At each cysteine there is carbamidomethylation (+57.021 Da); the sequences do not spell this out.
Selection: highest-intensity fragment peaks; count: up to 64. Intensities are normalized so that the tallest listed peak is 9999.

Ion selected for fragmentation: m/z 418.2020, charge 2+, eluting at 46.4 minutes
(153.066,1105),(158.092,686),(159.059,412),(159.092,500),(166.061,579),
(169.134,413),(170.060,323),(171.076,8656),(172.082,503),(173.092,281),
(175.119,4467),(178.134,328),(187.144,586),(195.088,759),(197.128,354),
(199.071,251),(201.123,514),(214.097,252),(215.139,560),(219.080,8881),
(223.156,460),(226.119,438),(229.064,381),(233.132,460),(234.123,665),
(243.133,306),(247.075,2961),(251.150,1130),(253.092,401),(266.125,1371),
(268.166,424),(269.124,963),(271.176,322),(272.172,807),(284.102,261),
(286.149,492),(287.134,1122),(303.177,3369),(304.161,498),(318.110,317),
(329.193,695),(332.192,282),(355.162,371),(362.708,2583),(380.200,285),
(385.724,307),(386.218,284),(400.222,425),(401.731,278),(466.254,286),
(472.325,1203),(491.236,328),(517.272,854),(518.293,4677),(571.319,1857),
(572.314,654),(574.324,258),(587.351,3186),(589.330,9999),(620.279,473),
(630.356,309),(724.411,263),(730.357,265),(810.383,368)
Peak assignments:
175.119: y1 +R
304.161: y2 +E
518.293: y4 +TI
589.330: y5 +A
247.075: b2 +DM
318.110: b3 +A
158.092: y1-NH3
286.149: y2-H2O
287.134: y2-NH3
400.222: y3-NH3
571.319: y5-H2O
229.064: b2-H2O
219.080: a2
173.092: AT internal
187.144: TI-CO internal
197.128: TI-H2O internal
215.139: TI internal
243.133: IE internal
Suggested sequence: DMATIER (very strong)
Elemental formula: C33H58N10O13S
Protein match: 1-(5-phosphoribosyl)-5-[(5-phosphoribosylamino)methylideneamino] imidazole-4-carboxamide isomerase 1 (hisA1, Q5LU97)
Position in protein: 85-91
Taxon: Ruegeria pomeroyi
Precursor neutral mass: 834.389 Da
Likely interfering peptide: GHAPQELVDQR [z=3] - b2 195.088, b3 266.125, y2 303.177, b5 491.236, y4 517.272, b6 620.279, y5 630.356

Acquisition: The study's record names Alteromonas macleodii and Ruegeria pomeroyi DSS-3. Sample details: strain: DSS-3; material: cells; medium: acetate. For digestion, trypsin was used. Instrument of acquisition: Orbitrap Fusion.